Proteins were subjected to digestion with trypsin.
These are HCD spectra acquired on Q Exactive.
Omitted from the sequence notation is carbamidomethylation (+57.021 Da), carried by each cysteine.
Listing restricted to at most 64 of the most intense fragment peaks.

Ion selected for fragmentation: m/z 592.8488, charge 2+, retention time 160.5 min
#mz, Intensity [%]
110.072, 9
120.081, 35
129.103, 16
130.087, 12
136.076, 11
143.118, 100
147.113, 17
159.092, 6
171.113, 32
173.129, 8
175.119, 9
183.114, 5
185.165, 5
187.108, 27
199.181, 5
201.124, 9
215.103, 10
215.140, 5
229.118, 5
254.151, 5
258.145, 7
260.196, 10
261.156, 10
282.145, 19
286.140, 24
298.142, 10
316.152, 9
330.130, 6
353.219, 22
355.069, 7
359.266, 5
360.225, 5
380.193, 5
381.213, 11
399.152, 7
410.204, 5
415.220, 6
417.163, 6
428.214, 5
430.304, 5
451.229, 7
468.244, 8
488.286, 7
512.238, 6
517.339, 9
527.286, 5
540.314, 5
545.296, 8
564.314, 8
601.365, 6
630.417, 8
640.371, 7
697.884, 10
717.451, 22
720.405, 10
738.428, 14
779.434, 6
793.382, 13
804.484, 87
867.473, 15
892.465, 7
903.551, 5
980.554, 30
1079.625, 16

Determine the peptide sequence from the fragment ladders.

The uncharged mass of the precursor at m/z 592.8488 (2+) is 1183.683 Da.

y series read C-terminus first; origin at water plus a proton (19.018):
y1 147.113: +128.095 = K
y2 260.196: +113.083 = L/I
y3 359.266: +99.070 = V
y4 430.304: +71.038 = A
y5 517.339: +87.035 = S
y6 630.417: +113.078 = L/I
y7 717.451: +87.034 = S
y8 804.484: +87.033 = S
y9 903.551: +99.067 = V
The whole peptide (MH+) lies 281.14 above the last y ion, matching a stretch that the mass alone does not identify

b ions read from the N-terminal end; the starting point is a proton (1.007):
b? 282.145: +281.138 = a stretch that the mass alone does not identify
b? 381.213: +99.068 = V
b? 468.244: +87.031 = S

Together the steps give [281.138]VSSLSAVLK, with each open stretch written as its mass. L = Leu or Ile.

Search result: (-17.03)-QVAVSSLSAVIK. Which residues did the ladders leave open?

(-17.03)-QVA accounts for the 281.138 gap (calc. 281.138).
Total: 1183.681 Da calculated, 1183.683 Da from the precursor.

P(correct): 0.99
Identified fragments: y1 = 147.113 | y2 = 260.196 | y3 = 359.266 | y4 = 430.304 | y5 = 517.339 | y6 = 630.417 | y7 = 717.451 | y8 = 804.484 | y9 = 903.551 | b3 = 282.145 | b4 = 381.213 | b5 = 468.244 | y1-H2O = 129.103 | y1-NH3 = 130.087 | a2 = 183.114 | a3 = 254.151 | a4 = 353.219 | int(AVS) = 258.145
Apparently also in the isolation window: GLDVDSLVIEHIQVNK [z=3] - b2 = 171.113 | y2 = 261.156 | b3 = 286.140 | y3 = 360.225 | y4 = 488.286 | y5 = 601.365 | y6 = 738.428 | y7 = 867.473 | y8 = 980.554 | y9 = 1079.625